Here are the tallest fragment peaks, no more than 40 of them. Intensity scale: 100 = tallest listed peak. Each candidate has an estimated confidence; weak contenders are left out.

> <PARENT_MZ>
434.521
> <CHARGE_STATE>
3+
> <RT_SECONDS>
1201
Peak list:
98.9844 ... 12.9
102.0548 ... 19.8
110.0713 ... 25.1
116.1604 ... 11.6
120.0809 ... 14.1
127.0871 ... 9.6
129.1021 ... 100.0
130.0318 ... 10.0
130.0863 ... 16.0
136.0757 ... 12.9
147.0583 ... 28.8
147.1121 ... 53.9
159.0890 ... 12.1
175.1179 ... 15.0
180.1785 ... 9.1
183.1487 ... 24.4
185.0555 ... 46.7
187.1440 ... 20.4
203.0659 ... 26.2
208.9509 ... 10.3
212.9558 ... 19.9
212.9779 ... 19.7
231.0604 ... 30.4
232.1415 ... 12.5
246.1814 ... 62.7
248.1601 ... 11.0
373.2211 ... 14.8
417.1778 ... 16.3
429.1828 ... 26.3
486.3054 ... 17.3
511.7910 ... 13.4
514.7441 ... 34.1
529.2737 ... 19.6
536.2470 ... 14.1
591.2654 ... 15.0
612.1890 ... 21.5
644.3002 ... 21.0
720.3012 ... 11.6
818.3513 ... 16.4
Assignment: DDTIHEN[+0.9840]DDVK (95%)
Chemical formula: C52H80N14O25; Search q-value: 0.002; From protein: Cytochrome b-c1 complex subunit 7 (UQCRB, P00129); Residues: 35-45; Order not fixed by the main ion series: T3-I4, N7-D9
Fragment matches: 129.1021 = y1-H2O; 246.1814 = y2; 147.1121 = y1; 231.0604 = b2; 429.1828 = y7²⁺; 203.0659 = a2; 110.0713 = immonium H; 102.0548 = immonium E; 130.0863 = y1-NH3; 591.2654 = y5; 536.2470 = y9²⁺; 720.3012 = y6

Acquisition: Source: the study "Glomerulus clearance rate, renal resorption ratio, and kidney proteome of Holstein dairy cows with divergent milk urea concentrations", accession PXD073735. Derived from Bos taurus. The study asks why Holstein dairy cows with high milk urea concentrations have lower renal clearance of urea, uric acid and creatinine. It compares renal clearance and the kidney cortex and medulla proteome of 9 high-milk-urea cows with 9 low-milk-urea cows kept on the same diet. Recorded for this sample: strain: German Holstein; material: kidney cortex and medulla; medium: total mixed ration, 15% crude protein. The digestion used trypsin. Acquisition instrument: Q Exactive HF.